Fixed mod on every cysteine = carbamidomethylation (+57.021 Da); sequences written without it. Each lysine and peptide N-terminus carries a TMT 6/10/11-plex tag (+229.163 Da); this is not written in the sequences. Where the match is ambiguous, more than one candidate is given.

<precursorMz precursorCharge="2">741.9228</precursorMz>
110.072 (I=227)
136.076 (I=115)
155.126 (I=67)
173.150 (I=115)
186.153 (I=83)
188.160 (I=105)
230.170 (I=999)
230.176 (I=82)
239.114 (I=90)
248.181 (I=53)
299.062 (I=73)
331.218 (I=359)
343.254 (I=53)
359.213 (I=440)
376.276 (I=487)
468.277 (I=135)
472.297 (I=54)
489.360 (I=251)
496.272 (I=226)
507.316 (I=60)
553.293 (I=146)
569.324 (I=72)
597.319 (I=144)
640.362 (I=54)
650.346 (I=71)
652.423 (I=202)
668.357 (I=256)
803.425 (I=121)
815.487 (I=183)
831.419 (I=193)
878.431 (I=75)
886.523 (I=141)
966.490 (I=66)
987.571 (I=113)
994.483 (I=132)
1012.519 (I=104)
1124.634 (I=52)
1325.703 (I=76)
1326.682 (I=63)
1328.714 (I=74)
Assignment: EHTAYYIK, probability 0.99
Calculated monoisotopic mass: 1481.8284 Da
Precursor error: +1.8 ppm
Intensity explained: 80%
Bond coverage: 7 of 7
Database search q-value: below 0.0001
What each peak is:
110.072 (I=227) <immonium H>
136.076 (I=115) <immonium Y>
155.126 (I=67) <unassigned>
173.150 (I=115) <unassigned>
186.153 (I=83) <unassigned>
188.160 (I=105) <unassigned>
230.170 (I=999) <whole tag>
230.176 (I=82) <unassigned>
239.114 (I=90) <int(HT)>
248.181 (I=53) <unassigned>
299.062 (I=73) <unassigned>
331.218 (I=359) <a1>
343.254 (I=53) <unassigned>
359.213 (I=440) <b1>
376.276 (I=487) <y1>
468.277 (I=135) <a2>
472.297 (I=54) <unassigned>
489.360 (I=251) <y2>
496.272 (I=226) <b2>
507.316 (I=60) <unassigned>
553.293 (I=146) <unassigned>
569.324 (I=72) <a3>
597.319 (I=144) <b3>
640.362 (I=54) <a4>
650.346 (I=71) <b4-H2O>
652.423 (I=202) <y3>
668.357 (I=256) <b4>
803.425 (I=121) <a5>
815.487 (I=183) <y4>
831.419 (I=193) <b5>
878.431 (I=75) <unassigned>
886.523 (I=141) <y5>
966.490 (I=66) <a6>
987.571 (I=113) <y6>
994.483 (I=132) <b6>
1012.519 (I=104) <unassigned>
1124.634 (I=52) <y7>
1325.703 (I=76) <unassigned>
1326.682 (I=63) <unassigned>
1328.714 (I=74) <unassigned>

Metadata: The origin of the sample is Homo sapiens. The sample: run type: fraction series; material: cells; fraction: 4. Protease for the digest: trypsin. Instrument used: Q Exactive HF. Fragmentation used: HCD.